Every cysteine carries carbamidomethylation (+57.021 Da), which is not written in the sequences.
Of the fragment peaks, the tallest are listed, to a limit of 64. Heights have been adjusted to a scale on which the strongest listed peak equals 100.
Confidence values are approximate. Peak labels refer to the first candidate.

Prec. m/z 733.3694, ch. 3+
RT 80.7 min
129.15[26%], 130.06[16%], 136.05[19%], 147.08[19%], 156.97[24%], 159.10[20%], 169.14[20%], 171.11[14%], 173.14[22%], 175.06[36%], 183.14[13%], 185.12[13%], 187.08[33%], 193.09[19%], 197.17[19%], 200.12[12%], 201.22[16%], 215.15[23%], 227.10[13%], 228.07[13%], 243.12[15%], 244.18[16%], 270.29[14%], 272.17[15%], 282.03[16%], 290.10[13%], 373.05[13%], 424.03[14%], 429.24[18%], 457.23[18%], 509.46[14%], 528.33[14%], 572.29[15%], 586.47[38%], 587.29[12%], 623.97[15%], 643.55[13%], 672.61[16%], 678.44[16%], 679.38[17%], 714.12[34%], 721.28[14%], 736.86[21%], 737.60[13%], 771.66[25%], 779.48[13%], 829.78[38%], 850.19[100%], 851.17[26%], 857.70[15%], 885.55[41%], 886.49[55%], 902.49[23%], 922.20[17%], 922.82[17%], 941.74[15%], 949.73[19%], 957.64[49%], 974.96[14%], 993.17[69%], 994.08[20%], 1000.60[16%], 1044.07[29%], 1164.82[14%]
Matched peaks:
y1 +R: 175.06
y5: 672.61
y6 +V: 771.66
y10^2: 586.47
y12^2 +AD: 679.38
y13^2 +D: 736.86
y15^2 +PE: 850.19
y16^2 +A: 885.55
b2 +AD: 187.08
b4 +LE: 429.24
b14^2: 714.12
b2-H2O: 169.14
a2: 159.10
a3: 272.17
Suggested sequence: ADLEAPEDADLGTEVLDLRR, 99%
Formula: C92H152N26O36 | Mass error: +0.1 ppm | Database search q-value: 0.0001 | From protein: NAD(+) diphosphatase (MSMEG_1946, A0QTS4) | Organism: Mycolicibacterium smegmatis | Order taken from the database: A1-D2, L3-E4, P6-E7, A9-D10, L11-E14, L16-R19

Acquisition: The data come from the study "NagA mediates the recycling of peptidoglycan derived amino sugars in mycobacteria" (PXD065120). This one is from Mycolicibacterium smegmatis. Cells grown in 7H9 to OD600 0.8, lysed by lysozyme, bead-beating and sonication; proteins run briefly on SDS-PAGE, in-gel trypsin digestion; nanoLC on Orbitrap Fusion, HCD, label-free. Recorded for this sample: material: whole cells; medium: Middlebrook 7H9; time: mid-exponential phase (OD600 0.8); genotype: nagA deletion mutant. Protease: trypsin. For these measurements the instrument was Orbitrap Fusion. Fragment masses are of low resolution, good to about 0.5 m/z.